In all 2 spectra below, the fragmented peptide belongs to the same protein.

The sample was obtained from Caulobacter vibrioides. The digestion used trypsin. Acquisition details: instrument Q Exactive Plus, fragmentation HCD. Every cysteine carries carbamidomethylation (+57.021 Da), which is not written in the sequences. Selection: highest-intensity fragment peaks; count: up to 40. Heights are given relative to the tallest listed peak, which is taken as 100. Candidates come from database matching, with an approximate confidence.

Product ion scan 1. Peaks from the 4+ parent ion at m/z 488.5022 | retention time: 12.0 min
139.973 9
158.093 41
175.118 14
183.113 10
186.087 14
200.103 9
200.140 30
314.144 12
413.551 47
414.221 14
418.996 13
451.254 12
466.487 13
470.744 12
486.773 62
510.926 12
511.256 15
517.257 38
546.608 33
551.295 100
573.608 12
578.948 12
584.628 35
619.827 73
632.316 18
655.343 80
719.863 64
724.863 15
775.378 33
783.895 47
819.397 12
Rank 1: AKNAQEAHEAIRPTAMGR
Estimated confidence: 99%
Fragment ions: y1+ +R 175.118, y6+ 632.316, y8++ +IR 451.254, y9++ +A 486.773, y10++ +E 551.295, y11++ +H 619.827, y11+++ 413.551, y12++ +A 655.343, y13++ +E 719.863, y14++ +Q 783.895, y15+++ +A 546.608, y16+++ +N 584.628, y17++++ +K 470.744, b2+ +AK 200.140, y1-NH3+ 158.093, y5-H2O+ 517.257, y14-NH3++ 775.378, b2-NH3+ 183.113, int NA 186.087, int AQ 200.103, int NAQ 314.144

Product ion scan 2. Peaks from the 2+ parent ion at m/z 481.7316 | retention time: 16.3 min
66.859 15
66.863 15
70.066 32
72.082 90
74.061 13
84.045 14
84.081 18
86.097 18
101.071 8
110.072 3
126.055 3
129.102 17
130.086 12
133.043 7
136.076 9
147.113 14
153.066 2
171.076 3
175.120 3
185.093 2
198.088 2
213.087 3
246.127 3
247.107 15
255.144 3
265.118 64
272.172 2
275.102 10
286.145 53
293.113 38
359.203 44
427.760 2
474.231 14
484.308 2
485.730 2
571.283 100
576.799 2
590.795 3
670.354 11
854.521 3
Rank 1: EYVPDSPR
Estimated confidence: 99%
Fragment ions: y1+ +R 175.120, y2+ +P 272.172, y3+ +S 359.203, y4+ +D 474.231, y5+ +P 571.283, y5++ 286.145, y6+ +V 670.354, b2+ +EY 293.113, y2-NH3+ 255.144, b2-H2O+ 275.102, a2+ 265.118, int SP 185.093, int PD 213.087, imm(P) 70.066, imm(V) 72.082, imm(E-H2O) 84.045, imm(Y) 136.076

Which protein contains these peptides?
DNA topoisomerase 1 (topA, A0A0H3CA12).

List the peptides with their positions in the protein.
EYVPDSPR (329-336), AKNAQEAHEAIRPTAMGR (342-359).

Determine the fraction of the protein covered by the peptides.
Coverage = 26/899 residues = 3%.